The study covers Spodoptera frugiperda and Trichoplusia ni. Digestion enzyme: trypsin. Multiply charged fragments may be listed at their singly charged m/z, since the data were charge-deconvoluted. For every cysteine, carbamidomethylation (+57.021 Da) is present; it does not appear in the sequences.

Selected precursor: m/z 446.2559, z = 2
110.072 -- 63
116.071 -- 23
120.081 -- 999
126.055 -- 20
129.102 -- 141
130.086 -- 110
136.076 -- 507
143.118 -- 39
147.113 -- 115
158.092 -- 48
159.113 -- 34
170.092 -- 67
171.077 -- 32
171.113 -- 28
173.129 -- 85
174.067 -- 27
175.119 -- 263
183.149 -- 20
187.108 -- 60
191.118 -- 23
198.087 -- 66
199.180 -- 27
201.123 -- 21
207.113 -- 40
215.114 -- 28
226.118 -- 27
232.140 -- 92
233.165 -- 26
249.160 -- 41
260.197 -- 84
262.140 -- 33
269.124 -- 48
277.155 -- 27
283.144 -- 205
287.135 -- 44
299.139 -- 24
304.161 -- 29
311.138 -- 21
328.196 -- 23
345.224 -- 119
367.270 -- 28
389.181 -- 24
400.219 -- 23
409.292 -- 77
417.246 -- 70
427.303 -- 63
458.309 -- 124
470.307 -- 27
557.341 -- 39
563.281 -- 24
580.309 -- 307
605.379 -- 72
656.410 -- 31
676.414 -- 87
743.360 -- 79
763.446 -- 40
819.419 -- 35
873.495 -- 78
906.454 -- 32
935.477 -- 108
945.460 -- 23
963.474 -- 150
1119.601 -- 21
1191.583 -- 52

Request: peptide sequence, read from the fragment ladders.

A precursor at m/z 446.2559 with charge 2+ means a neutral mass of 890.497 Da.

From the C-terminus, the y series, with water plus one proton (19.018) as its origin:
y1 175.119: +156.101 = R
y2 232.140: +57.021 = G
y3 345.224: +113.084 = L/I
y4 458.309: +113.085 = L/I
y5 605.379: +147.070 = F
y6 676.414: +71.035 = A
y7 763.446: +87.032 = S
Subtract the last y ion from the whole peptide (MH+): 128.06 = Q

Peptide matched to the spectrum: QSAFLIGR, computed mass 890.497 Da. These steps cannot tell L from I.

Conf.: very strong, 99%
Assigned peaks: {"120.081": "imm(F)", "158.092": "y_1-NH3", "175.119": "y_1", "198.087": "b_2-H2O", "215.114": "y_2-NH3", "232.140": "y_2", "269.124": "b_3-H2O", "287.135": "b_3", "328.196": "y_3-NH3", "345.224": "y_3", "458.309": "y_4", "605.379": "y_5", "676.414": "y_6", "763.446": "y_7"}